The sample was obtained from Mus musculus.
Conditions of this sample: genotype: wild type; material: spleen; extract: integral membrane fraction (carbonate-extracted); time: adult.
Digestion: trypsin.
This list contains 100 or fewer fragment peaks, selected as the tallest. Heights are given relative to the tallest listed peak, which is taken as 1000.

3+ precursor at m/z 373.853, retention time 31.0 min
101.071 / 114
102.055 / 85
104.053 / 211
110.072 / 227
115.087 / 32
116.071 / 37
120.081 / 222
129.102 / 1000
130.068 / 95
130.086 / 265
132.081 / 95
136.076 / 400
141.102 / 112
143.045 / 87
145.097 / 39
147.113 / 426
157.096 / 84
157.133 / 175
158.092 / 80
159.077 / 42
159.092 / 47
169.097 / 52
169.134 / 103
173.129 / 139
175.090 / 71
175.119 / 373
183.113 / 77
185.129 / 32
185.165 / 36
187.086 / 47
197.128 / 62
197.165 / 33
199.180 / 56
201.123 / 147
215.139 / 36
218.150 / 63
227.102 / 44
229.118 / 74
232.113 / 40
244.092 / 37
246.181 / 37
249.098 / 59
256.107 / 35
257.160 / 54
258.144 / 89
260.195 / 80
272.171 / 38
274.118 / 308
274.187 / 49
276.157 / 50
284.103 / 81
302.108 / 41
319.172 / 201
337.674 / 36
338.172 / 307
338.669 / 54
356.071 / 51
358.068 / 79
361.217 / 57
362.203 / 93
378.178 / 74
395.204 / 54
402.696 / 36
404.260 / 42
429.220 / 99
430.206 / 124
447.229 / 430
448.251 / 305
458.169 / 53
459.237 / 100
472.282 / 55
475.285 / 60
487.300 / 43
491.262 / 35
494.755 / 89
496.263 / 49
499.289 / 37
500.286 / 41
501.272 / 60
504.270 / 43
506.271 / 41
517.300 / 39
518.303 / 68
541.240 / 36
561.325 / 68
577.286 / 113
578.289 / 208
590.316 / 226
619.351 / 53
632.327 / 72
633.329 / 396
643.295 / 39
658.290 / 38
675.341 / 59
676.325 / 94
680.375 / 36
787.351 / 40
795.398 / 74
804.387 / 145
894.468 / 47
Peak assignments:
ion	m/z
y1 +K	147.113
y2 +E	276.157
y5 +DRE	676.325
y5^2+	338.669
y6 +Q	804.387
y6^2+	402.696
y7^2+ +L	459.237
y8^2+ +A	494.755
y1-18	129.102
y1-17	130.086
y2-18	258.144
y2-17^2+	130.068
y6-17	787.351
b5-18	541.240
a2	175.090
imm(Q)	101.071
imm(E)	102.055
imm(M)	104.053
Best match: MALQDREEK
ID confidence: 99%
Other contenders: nothing close
Modifications: none
Chemical formula: C45H78N14O17S
Calculated mass: 1118.5390 Da
Explained intensity: 27%
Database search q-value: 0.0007
Source protein: Phospholipid-transporting ATPase 11C (Atp11c, Q9QZW0)
Protein's organism: Mus musculus
Residues whose order the peaks leave open: D5-E7